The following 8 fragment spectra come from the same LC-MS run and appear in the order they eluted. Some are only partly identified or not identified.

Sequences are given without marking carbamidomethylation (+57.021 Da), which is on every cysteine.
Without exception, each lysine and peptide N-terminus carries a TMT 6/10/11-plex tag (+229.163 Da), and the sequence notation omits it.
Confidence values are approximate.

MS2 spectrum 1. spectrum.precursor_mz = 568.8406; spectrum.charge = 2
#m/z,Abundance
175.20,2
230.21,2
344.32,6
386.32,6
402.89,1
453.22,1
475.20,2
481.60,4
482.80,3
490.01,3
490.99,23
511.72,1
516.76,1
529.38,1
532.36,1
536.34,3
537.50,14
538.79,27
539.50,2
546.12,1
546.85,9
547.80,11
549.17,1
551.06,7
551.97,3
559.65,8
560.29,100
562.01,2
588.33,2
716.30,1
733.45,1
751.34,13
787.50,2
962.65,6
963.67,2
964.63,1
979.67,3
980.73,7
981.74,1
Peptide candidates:
1. RYLAATGR: probable, 95%
PTMs: only the fixed ones
Precursor mass error: +0.1 ppm
Neutral mass: 1135.667 Da
Order taken from the database: Y2-G7
Peak labels: 175.20 -> y1, 386.32 -> b1, 560.29 -> precursor-H2O^2+, 751.34 -> y7, 962.65 -> b7, 963.67 -> b7 isotope

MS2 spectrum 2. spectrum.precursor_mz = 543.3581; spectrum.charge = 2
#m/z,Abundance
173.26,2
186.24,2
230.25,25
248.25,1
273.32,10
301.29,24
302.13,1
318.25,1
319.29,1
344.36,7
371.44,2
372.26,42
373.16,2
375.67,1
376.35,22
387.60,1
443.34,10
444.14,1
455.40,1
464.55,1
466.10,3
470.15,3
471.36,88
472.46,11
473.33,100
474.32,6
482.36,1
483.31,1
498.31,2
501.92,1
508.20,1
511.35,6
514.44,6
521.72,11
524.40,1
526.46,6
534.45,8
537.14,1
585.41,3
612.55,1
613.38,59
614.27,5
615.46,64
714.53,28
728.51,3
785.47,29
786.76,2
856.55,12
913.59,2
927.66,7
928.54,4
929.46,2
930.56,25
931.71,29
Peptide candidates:
1. AAVAAPK: favoured, 75%
Neutral mass: 1084.702 Da
Peak labels: 273.32 -> a1, 301.29 -> b1, 344.36 -> a2, 372.26 -> b2, 373.16 -> b2 isotope, 376.35 -> y1, 443.34 -> a3, 471.36 -> b3, 472.46 -> b3 isotope, 473.33 -> y2, 474.32 -> y2 isotope, 514.44 -> a4, 526.46 -> y3-H2O, 534.45 -> precursor-H2O^2+, 585.41 -> a5, 613.38 -> b5, 614.27 -> b5 isotope, 615.46 -> y4, 714.53 -> y5, 785.47 -> y6

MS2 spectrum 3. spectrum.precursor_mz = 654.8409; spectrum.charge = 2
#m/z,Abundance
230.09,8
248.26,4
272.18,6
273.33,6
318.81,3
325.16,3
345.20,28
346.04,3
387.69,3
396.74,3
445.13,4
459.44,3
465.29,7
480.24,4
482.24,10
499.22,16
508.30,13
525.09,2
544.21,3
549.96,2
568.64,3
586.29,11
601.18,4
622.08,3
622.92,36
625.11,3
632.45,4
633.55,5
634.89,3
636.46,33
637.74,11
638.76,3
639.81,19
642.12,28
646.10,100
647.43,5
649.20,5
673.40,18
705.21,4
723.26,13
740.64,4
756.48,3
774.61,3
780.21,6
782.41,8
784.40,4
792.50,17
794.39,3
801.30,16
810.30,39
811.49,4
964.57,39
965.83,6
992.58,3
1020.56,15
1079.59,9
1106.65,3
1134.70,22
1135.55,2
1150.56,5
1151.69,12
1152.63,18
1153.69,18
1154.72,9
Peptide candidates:
1. DYQSSPLNR: secure, 98%
PTMs: only the fixed ones
Precursor mass error: -0.0 ppm
Neutral mass: 1307.667 Da
Order taken from the database: P6-L7
Peak labels: 272.18 -> y2-NH3, 345.20 -> b1, 480.24 -> a2, 482.24 -> y4-NH3, 499.22 -> y4, 508.30 -> b2, 586.29 -> y5, 636.46 -> b3, 646.10 -> precursor-H2O^2+, 673.40 -> y6, 723.26 -> b4, 782.41 -> a5, 784.40 -> y7-NH3, 792.50 -> b5-H2O, 801.30 -> y7, 810.30 -> b5, 811.49 -> b5 isotope, 964.57 -> y8, 992.58 -> a7, 1020.56 -> b7, 1106.65 -> a8, 1134.70 -> b8, 1135.55 -> b8 isotope

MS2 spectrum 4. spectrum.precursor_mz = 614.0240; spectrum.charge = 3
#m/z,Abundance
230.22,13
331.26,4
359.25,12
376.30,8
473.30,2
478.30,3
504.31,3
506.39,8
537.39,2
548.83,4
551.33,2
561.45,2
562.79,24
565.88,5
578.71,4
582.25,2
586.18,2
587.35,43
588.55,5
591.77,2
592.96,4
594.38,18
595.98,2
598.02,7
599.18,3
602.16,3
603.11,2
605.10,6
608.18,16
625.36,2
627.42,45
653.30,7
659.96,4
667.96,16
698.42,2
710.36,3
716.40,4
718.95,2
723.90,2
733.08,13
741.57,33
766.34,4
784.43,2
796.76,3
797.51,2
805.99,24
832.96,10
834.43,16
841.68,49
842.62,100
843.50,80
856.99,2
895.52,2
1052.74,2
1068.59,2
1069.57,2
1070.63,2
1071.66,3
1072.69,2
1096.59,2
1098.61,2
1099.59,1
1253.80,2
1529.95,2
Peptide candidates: unassigned
Neutral mass: 1839.050 Da

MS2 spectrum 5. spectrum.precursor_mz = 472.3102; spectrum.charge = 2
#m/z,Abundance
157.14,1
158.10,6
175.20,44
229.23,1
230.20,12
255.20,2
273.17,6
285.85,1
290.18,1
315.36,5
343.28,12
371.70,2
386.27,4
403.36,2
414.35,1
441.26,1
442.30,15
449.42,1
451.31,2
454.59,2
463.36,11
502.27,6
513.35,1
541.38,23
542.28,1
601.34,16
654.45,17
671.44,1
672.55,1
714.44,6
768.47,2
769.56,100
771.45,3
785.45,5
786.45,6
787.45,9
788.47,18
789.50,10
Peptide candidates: not identified
Neutral mass: 942.606 Da

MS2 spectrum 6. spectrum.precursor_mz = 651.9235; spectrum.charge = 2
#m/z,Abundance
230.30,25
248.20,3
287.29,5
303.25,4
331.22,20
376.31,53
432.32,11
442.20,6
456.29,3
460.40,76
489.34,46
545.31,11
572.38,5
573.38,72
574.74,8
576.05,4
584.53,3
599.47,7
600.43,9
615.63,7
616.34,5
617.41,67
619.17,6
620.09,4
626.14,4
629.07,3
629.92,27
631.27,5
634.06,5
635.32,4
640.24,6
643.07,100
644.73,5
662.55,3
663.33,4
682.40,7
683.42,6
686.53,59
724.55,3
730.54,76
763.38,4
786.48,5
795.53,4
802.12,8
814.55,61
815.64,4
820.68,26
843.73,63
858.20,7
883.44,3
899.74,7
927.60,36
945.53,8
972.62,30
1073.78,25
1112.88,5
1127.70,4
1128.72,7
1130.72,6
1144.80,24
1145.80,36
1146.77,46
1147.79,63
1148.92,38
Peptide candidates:
1. TEIIQLK: probable, 95%
PTMs: only the fixed ones
Precursor mass error: +0.0 ppm
Neutral mass: 1301.832 Da
Order taken from the database: none
Peak labels: 303.25 -> a1, 331.22 -> b1, 376.31 -> y1, 432.32 -> a2, 442.20 -> b2-H2O, 460.40 -> b2, 489.34 -> y2, 545.31 -> a3, 573.38 -> b3, 599.47 -> y3-H2O, 600.43 -> y3-NH3, 617.41 -> y3, 643.07 -> precursor-H2O^2+, 686.53 -> b4, 730.54 -> y4, 786.48 -> a5, 814.55 -> b5, 815.64 -> b5 isotope, 843.73 -> y5, 927.60 -> b6, 972.62 -> y6

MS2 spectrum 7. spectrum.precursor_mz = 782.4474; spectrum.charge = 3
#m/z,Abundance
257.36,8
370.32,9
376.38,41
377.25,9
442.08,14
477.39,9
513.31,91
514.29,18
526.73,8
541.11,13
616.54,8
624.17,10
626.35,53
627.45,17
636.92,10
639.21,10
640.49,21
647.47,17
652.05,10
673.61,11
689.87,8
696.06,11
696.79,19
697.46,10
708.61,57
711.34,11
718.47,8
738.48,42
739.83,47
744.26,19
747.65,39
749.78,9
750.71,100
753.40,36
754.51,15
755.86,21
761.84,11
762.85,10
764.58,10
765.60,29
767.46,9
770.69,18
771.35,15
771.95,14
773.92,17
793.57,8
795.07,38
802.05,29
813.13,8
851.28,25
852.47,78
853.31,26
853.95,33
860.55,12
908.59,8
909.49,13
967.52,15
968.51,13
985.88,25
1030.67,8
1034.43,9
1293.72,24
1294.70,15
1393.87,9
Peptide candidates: not identified
Neutral mass: 2344.320 Da

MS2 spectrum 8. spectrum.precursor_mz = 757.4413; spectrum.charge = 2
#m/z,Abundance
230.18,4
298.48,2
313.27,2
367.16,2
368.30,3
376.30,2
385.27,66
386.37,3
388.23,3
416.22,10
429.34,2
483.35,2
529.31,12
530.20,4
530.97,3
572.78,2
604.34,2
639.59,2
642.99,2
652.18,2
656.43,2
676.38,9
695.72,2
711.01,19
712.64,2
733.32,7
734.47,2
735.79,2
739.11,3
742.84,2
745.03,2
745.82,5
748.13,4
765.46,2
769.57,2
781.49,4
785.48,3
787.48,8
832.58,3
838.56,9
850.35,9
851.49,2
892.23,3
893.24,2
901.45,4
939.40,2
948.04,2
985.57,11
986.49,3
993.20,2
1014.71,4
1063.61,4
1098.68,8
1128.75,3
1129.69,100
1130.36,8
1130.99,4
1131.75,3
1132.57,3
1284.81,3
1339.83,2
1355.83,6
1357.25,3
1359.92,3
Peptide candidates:
1. WLFGPALDPLR: secure, 98%
PTMs: only the fixed ones
Precursor mass error: +1.6 ppm
Neutral mass: 1512.868 Da
Order taken from the database: P5-A6, P9-L10
Peak labels: 368.30 -> y3-NH3, 385.27 -> y3, 386.37 -> y3 isotope, 388.23 -> a1, 416.22 -> b1, 529.31 -> b2, 530.20 -> b2 isotope, 676.38 -> b3, 733.32 -> b4, 734.47 -> b4 isotope, 781.49 -> y7, 838.56 -> y8, 901.45 -> b6, 985.57 -> y9, 986.49 -> y9 isotope, 1014.71 -> b7, 1098.68 -> y10, 1129.69 -> b8, 1339.83 -> b10

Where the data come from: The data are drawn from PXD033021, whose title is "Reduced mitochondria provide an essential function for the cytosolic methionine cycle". Organism: Paratrimastix pyriformis. The study maps the subcellular proteome of the free-living anaerobic flagellate Paratrimastix pyriformis, which has reduced mitochondria, using LOPIT. Differential centrifugation fractions were TMT-labelled, pooled into one multiplex and split into high-pH reversed-phase fractions, to assign proteins to organelles including those of one-carbon folate metabolism. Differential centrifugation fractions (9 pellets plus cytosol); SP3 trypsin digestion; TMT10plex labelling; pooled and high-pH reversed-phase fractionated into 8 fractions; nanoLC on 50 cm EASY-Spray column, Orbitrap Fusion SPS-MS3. Experimental condition: material: cells; tmt channels: differential centrifugation subcellular fractions (LOPIT). Digestion was done with trypsin. Fragmentation was carried out by CID, with Orbitrap Fusion as the instrument. Fragments were measured at unit resolution, so match them within 0.5 m/z.